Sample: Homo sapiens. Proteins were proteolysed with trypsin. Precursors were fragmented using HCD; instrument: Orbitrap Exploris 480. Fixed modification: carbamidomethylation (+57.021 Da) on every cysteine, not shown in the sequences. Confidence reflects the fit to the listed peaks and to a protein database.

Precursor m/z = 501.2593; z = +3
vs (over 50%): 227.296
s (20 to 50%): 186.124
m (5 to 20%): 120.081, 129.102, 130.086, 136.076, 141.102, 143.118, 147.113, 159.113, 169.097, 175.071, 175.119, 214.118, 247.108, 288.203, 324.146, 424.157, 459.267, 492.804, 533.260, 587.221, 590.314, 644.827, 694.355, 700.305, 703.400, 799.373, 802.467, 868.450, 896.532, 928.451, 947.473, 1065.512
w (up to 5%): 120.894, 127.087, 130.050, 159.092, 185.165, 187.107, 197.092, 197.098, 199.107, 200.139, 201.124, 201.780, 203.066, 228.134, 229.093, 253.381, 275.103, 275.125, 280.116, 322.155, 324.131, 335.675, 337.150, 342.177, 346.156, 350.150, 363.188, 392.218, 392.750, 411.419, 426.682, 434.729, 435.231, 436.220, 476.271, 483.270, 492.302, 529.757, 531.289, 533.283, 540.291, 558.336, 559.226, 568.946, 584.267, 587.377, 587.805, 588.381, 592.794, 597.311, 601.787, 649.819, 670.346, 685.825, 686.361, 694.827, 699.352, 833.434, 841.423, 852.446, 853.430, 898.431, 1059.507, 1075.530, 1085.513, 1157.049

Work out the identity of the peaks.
[(129.10, "y1-H2O"), (130.09, "y1-NH3"), (136.08, "Y immonium"), (147.11, "y1"), (363.19, "y3"), (424.16, "b4"), (476.27, "y4"), (559.23, "a5"), (587.22, "b5"), (590.31, "y5"), (700.31, "b6"), (703.40, "y6"), (799.37, "b7"), (802.47, "y7")]

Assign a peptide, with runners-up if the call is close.
HGDNYLVLNLSEK (confidence 99%)

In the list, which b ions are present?
b4, b5, b6 and b7.